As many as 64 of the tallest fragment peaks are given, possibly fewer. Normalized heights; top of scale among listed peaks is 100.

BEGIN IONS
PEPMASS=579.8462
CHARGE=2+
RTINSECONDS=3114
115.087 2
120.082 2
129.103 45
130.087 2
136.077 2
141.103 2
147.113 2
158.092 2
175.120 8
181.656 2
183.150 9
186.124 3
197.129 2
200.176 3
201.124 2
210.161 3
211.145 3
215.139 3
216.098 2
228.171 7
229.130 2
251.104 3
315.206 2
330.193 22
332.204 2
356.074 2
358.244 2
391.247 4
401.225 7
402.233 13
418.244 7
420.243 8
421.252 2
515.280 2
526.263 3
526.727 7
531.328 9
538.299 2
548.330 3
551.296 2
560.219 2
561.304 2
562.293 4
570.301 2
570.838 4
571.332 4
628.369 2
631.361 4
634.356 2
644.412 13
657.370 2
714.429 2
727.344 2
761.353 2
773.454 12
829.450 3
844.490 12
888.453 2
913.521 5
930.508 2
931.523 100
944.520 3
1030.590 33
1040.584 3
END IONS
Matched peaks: 175.120 = y1, 418.244 = y4, 531.328 = y5, 644.412 = y6, 773.454 = y7, 844.490 = y8, 931.523 = y9, 1030.590 = y10, 228.171 = b2, 315.206 = b3, 515.280 = b5, 628.369 = b6, 158.092 = y1-NH3, 229.130 = y2-NH3, 210.161 = b2-H2O, 211.145 = b2-NH3, 200.176 = a2, 570.838 = precursor-H2O^2, 571.332 = precursor-NH3^2, 197.129 = int(IT-H2O), 215.139 = int(IT)
Likeliest peptide: KVSAELITAAR
Est. probability: 99%
Chemical formula: C50H91N15O16 | Calculated monoisotopic mass: 1157.6768 Da | Error: +0.9 ppm | Matched intensity: 54% | From protein: Electron transfer flavoprotein subunit alpha (etfA, P9WNG9) | Organism: Mycobacterium tuberculosis

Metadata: Sample: Mycobacterium tuberculosis H37Rv. Enzymatic digestion was performed using trypsin. Acquired on Orbitrap Eclipse.